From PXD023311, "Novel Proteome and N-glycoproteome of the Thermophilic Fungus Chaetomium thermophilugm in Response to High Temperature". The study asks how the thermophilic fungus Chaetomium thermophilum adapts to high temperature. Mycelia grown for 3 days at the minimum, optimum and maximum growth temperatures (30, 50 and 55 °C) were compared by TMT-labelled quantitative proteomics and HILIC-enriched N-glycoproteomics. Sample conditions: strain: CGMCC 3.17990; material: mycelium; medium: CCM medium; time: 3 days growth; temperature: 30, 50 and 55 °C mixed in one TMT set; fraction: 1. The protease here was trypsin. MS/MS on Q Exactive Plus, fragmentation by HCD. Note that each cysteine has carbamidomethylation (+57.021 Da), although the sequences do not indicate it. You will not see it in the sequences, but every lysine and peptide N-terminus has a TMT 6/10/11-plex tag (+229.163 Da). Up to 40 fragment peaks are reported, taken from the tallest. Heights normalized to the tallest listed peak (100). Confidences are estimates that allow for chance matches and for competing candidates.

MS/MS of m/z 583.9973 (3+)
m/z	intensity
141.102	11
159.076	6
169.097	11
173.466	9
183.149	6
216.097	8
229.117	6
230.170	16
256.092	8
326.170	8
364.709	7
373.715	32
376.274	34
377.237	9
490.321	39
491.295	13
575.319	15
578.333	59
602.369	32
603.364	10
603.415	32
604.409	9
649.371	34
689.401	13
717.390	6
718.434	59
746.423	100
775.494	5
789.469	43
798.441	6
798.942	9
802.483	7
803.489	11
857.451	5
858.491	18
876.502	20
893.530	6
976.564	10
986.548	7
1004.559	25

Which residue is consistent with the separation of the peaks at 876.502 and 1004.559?
The match is glutamine (Q): gap 128.057, residue mass 128.059.

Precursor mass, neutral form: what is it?
That works out to 1748.970 Da: (m/z − 1.00728) × 3.

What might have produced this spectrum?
{"FIIN[Deamidated]ASQPASDK": "99%"}

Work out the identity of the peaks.
746.423	y5
578.333	y3
718.434	b4
789.469	b5
490.321	b2
376.274	y1
649.371	y4
373.715	y5²⁺
1004.559	b7
876.502	b6
858.491	b6-H2O
230.170	tag ion
169.097	internal PA
141.102	internal PA-CO
976.564	a7
377.237	b1
216.097	internal SQ
986.548	b7-H2O
364.709	y5-H2O²⁺
159.076	internal AS
229.117	internal IN[Deamidated]
857.451	y6-NH3

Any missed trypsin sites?
No missed sites.

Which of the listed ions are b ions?
b1, b2, b4, b5, b6 and b7.

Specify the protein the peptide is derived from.
60S ribosomal protein L22-like protein (CTHT_0052850, G0SDS8, Chaetomium thermophilum), residues 21 to 32.

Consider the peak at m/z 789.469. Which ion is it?
The ion observed at m/z 789.469 is b5. It represents the first 5 residues (FIINA), charge 1+.